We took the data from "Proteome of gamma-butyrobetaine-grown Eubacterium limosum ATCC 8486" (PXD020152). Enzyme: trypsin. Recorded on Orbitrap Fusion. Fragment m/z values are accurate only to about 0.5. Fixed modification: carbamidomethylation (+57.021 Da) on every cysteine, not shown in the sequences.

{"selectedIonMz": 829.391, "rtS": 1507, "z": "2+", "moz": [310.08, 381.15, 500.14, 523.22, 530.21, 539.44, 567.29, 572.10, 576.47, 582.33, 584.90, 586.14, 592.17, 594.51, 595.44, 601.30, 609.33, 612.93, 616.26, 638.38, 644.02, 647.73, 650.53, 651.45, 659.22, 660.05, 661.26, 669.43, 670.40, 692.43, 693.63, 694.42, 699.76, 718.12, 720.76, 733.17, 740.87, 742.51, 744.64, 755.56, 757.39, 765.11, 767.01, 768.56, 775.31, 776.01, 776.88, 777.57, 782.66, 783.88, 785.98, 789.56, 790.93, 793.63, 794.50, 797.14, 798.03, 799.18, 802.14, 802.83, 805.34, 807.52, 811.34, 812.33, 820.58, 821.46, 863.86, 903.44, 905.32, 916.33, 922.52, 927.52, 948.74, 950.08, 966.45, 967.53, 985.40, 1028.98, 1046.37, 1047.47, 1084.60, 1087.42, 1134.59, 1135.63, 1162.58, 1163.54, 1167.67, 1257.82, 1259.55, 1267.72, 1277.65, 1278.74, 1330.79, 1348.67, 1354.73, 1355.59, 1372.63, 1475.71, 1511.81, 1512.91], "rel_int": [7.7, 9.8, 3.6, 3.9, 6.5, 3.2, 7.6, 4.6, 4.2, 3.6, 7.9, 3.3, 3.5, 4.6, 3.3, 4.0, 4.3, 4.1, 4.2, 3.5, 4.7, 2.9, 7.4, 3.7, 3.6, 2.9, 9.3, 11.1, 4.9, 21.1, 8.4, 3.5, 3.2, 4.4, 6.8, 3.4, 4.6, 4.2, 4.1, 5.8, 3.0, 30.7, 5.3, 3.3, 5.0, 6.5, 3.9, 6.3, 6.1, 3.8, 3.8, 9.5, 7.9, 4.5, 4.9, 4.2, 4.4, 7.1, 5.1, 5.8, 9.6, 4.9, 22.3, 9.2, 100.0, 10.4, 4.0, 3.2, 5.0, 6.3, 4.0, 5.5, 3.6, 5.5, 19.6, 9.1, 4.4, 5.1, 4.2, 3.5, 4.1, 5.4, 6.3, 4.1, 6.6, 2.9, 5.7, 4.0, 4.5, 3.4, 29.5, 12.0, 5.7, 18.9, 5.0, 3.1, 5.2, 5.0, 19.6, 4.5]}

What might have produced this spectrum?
{"ERDETSTFPVDAYK": "99%"}

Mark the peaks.
381.15 is y3; 530.21 is b4; 692.43 is y6; 693.63 is y6 13C; 765.11 is y13^2; 820.58 is precursor-18^2; 922.52 is y8-18; 966.45 is b8; 967.53 is b8 13C; 1134.59 is a10; 1162.58 is b10; 1163.54 is b10 13C; 1259.55 is b11-18; 1277.65 is b11; 1278.74 is b11 13C; 1348.67 is b12; 1354.73 is y12-18; 1372.63 is y12; 1511.81 is b13 or y13-17

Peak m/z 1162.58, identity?
mz=1162.58; ion=b10; description=the first 10 residues (ERDETSTFPV), charge 1+

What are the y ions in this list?
y3, y6, y12 and y13.

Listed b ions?
b4, b8, b10, b11 and b12.